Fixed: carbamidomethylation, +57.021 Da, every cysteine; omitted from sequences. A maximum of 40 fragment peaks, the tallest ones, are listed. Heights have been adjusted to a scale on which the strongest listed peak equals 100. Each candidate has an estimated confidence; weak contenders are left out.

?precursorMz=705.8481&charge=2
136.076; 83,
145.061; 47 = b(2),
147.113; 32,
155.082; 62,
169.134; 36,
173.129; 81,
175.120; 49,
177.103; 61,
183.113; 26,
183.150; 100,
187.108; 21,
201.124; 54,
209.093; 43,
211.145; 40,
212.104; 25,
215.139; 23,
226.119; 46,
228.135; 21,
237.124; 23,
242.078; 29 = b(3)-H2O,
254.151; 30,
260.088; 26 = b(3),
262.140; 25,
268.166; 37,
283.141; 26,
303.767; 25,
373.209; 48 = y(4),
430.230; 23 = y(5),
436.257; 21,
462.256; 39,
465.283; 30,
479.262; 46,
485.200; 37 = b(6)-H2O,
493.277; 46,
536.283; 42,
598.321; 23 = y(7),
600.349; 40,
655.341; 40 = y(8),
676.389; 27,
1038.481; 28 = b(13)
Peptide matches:
- GSDGSVGPVGPAGPIGS 0.90
Mods: none; Molecular formula: C59H95N17O23; Error: +2.1 ppm; Share of listed intensity explained: 19%; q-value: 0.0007; Protein's organism: Equus caballus; Neutral mass: 1409.682 Da; Termini: one end was not made by the enzyme

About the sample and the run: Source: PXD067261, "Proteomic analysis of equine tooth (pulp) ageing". Origin (species): Equus caballus. Conditions of this sample: material: dental pulp of cheek tooth; extract: guanidine hydrochloride extract. Digestion protease: trypsin. Spectra were acquired on Q Exactive HF.